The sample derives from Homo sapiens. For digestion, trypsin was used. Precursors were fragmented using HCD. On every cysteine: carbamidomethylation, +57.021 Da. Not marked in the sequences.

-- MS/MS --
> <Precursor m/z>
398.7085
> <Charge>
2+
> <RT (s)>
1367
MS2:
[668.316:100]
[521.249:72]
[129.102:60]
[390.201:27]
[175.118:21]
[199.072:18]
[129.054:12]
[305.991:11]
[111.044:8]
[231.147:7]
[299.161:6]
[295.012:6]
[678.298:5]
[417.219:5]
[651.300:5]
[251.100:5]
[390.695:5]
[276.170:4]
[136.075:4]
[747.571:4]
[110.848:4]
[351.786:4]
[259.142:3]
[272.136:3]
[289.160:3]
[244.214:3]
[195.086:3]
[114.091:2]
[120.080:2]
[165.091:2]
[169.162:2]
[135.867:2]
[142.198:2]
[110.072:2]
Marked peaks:
668.316 → y5
521.249 → y4
390.201 → prec-17^2
175.118 → y1
276.170 → b2
259.142 → b2-17
272.136 → y2-17
289.160 → y2
120.080 → imm F
First choice: KFMTNR
Estimated confidence: probable, 95%
Formula: C34H57N11O9S
Calculated mass: 795.4061 Da
Intensity explained: 56%
Bond coverage: 4 of 5
Source protein: Small ribosomal subunit protein eS24 (RPS24, P62847)
Observed mass: 795.402 Da